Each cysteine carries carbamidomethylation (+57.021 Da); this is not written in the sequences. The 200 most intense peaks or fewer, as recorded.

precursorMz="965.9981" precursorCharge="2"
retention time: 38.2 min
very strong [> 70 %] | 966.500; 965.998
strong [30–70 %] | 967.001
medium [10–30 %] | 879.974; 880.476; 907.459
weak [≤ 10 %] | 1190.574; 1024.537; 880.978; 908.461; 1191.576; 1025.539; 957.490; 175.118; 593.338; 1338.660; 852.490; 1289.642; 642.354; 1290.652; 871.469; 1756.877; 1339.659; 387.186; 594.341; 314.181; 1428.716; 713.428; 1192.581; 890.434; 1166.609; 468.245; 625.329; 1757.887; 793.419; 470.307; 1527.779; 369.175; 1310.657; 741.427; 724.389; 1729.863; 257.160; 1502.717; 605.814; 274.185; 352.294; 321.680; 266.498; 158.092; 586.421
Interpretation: GDLTVRVPADNAEYVGVR (confidence 99%)
PTMs: none
Formula: C83H135N25O28
Theoretical neutral mass: 1929.9908 Da
Explained intensity: 98%
Bond coverage: 9 of 17
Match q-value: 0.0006
Protein's organism: Mycolicibacterium smegmatis
Observed mass: 1929.982 Da
Peptide ends: one end was not made by the enzyme
Residues whose order the peaks leave open: G1-D2, L3-T4, V5-R6, P8-D10, A12-E13, Y14-G16
Fragment ions:
- 158.09: y1-17
- 175.12: y1
- 257.16: y2-17
- 274.19: y2
- 314.18: y3-17
- 369.18: b4-18
- 387.19: b4
- 468.25: b5-18
- 470.31: int LTVR
- 593.34: y5
- 594.34: y5 iso1
- 625.33: b6-17
- 642.35: b6
- 713.43: a7
- 724.39: b7-17
- 741.43: b7
- 793.42: y7
- 871.47: y16-17^2+
- 879.97: y16^2+
- 880.48: y16^2+ iso1
- 880.98: y16^2+ iso2
- 890.43: y8-17
- 907.46: y8
- 908.46: y8 iso1
- 957.49: parent-17^2+
- 966.00: parent^2+
- 966.50: parent^2+ iso1
- 967.00: parent^2+ iso2
- 1024.54: b10
- 1025.54: b10 iso1
- 1190.57: y11
- 1191.58: y11 iso1
- 1192.58: y11 iso2
- 1289.64: y12
- 1290.65: y12 iso1
- 1310.66: a13
- 1338.66: b13
- 1339.66: b13 iso1
- 1428.72: y13-17
- 1527.78: y14-17
- 1756.88: b17
- 1757.89: b17 iso1

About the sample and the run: The sample is from Mycolicibacterium smegmatis. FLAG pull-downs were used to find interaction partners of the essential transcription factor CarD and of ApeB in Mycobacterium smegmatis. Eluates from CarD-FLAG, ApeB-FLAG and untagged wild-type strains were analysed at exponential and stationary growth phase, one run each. For digestion, trypsin was used. Instrument: Orbitrap Fusion Lumos (fragmentation by HCD).